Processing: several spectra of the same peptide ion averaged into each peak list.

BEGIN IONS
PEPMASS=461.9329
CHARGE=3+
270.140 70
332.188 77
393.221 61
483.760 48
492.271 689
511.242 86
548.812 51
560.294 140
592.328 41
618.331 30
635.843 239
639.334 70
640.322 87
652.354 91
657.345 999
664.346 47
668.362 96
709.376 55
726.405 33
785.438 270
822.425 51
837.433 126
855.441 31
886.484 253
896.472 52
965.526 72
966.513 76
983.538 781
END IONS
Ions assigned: 332.188 is y3, 560.294 is y5, 657.345 is y6, 785.438 is y7, 393.221 is y7++, 886.484 is y8, 983.538 is y9, 492.271 is y9++, 548.812 is y10++, 592.328 is y11++, 635.843 is y12++, 639.334 is y6-H2O, 640.322 is y6-NH3, 965.526 is y9-H2O, 966.513 is y9-NH3, 483.760 is y9-NH3++, 270.140 is b3-H2O, 511.242 is int PVEGQ, 652.354 is int PTKPVE
Putative peptide: ISSIPTKPVEGQK 99%
Modifications: none
Molecular formula: C61H106N16O20
Calculated monoisotopic mass: 1382.7769 Da
Bond coverage: 9 of 12
Stretches of unproven order: V9-E10, G11-K13

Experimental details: The sample was obtained from Zea mays. Frag. method: CID.